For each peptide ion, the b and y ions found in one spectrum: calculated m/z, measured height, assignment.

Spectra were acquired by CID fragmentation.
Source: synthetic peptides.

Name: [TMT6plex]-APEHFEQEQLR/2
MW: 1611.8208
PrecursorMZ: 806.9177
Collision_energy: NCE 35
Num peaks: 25
301.207 33 b1+
398.260 2 b2+
416.262 11 y3+
470.740 2 b6++
527.303 24 b3+
534.769 6 b7++
543.770 13 y8++
545.304 4 y4+
599.291 8 b8++
608.291 6 y9++
656.818 27 y10++
663.320 23 b9++
664.362 13 b4+
673.363 27 y5+
719.862 12 b10++
811.430 3 b5+
940.473 20 b6+
949.474 19 y7+
1068.531 4 b7+
1086.533 33 y8+
1197.574 14 b8+
1215.575 3 y9+
1312.628 100 y10+
1325.632 4 b9+
1438.716 10 b10+

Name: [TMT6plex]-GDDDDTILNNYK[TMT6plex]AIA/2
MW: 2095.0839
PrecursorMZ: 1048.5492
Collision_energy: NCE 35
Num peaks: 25
402.219 16 b2+
517.246 45 b3+
631.434 11 y4+
632.273 29 b4+
675.403 2 y10++
747.299 51 b5+
794.497 7 y5+
848.347 8 b6+
905.457 2 y14++
908.540 9 y6+
911.965 40 b12++
947.483 100 b13++
961.431 12 b7+
1004.025 57 b14++
1022.583 13 y7+
1074.515 9 b8+
1135.667 17 y8+
1188.558 8 b9+
1248.751 6 y9+
1302.601 7 b10+
1349.799 34 y10+
1464.826 19 y11+
1465.664 18 b11+
1579.853 27 y12+
1694.880 9 y13+

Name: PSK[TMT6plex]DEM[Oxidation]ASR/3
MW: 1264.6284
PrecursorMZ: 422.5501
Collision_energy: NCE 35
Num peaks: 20
167.098 2 y3++
175.119 3 y1+
185.092 6 b2+
262.151 10 y2+
271.679 13 b3++
305.137 1 y5++
329.192 100 b4++
333.188 15 y3+
362.650 1 y6++
393.713 30 b5++
467.231 4 b6++
480.223 26 y4+
502.750 1 b7++
541.279 38 y7++
542.350 10 b3+
546.266 7 b8++
584.795 67 y8++
609.266 26 y5+
657.377 4 b4+
724.293 9 y6+

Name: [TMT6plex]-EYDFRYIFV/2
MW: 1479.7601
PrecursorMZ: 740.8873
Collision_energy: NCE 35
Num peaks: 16
265.155 2 y2+
359.213 4 b1+
470.740 5 b5++
522.276 3 b2+
541.302 1 y4+
552.272 8 b6++
561.785 1 y8++
608.814 16 b7++
637.303 100 b3+
682.348 42 b8++
697.403 6 y5+
784.371 2 b4+
844.472 93 y6+
959.499 2 y7+
1122.562 5 y8+
1216.620 1 b7+